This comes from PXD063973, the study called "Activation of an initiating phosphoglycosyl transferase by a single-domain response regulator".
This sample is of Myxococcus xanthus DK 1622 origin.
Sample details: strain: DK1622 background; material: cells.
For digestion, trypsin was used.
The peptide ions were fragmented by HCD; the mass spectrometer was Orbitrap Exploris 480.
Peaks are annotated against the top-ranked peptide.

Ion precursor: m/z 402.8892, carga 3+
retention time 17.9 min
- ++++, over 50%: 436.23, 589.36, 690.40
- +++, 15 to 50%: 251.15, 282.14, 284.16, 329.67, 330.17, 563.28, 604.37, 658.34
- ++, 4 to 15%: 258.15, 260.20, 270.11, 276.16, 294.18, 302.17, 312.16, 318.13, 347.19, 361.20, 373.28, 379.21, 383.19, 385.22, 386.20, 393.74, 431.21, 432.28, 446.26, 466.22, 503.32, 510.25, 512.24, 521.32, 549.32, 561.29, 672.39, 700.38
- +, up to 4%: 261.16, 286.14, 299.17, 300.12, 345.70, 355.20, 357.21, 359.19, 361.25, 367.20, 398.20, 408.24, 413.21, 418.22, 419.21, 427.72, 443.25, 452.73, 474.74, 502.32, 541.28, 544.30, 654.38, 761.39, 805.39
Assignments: 276.16 [y2 +EK], 347.19 [y3 +A], 446.26 [y4 +V], 561.29 [y5 +D], 658.34 [y6 +P], 329.67 [y6++], 251.15 [b2 +HL], 379.21 [b3 +Q], 436.23 [b4 +G], 549.32 [b5 +L], 761.39 [b7 +PD], 258.15 [y2-H2O], 361.20 [b3-H2O], 418.22 [b4-H2O], 419.21 [b4-NH3], 408.24 [a4], 521.32 [a5], 286.14 [internal DVA], 299.17 [internal LQG], 312.16 [internal PDV], 383.19 [internal GLPD], 512.24 [internal PDVAE]
First choice: HLQGLPDVAEK (very strong, 99%)
Mods: none
Chemical formula: C53H87N15O17
Bond coverage: 8 of 10
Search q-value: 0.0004
Source protein: Uncharacterized protein (MXAN_5088, Q1D281)
Protein positions: 32-42
Taxon: Myxococcus xanthus
Measured neutral mass: 1205.646 Da
Stretches of unproven order: H1-L2, E10-K11